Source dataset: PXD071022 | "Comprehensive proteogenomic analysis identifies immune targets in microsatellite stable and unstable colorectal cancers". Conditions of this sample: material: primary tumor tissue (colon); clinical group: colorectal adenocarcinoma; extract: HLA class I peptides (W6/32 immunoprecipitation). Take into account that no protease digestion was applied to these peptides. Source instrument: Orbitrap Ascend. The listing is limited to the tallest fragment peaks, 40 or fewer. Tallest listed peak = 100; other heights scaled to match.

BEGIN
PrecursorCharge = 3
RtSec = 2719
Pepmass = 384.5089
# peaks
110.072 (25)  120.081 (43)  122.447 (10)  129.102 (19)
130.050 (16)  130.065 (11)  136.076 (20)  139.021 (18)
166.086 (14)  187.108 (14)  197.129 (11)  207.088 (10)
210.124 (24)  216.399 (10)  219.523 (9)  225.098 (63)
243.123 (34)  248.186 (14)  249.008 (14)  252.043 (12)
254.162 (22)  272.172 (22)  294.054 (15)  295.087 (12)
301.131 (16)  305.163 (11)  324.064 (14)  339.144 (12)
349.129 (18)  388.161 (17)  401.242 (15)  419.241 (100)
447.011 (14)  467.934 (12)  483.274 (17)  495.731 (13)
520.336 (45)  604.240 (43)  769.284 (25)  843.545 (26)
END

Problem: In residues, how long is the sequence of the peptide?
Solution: Peptide length = 9 residues.

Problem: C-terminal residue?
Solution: It is phenylalanine (F).

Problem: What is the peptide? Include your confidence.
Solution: SHYTDEPRF, 99%

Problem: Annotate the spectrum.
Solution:
y3 419.241
b2 225.098
imm(F) 120.081
b5 604.240
imm(H) 110.072
y3^2+ 210.124
int PR 254.162
imm(Y) 136.076
b3 388.161
int HY 301.131
y1 166.086
y2-NH3 305.163
b2-H2O 207.088

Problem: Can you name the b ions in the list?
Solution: b2, b3 and b5.

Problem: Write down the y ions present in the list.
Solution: y1 and y3.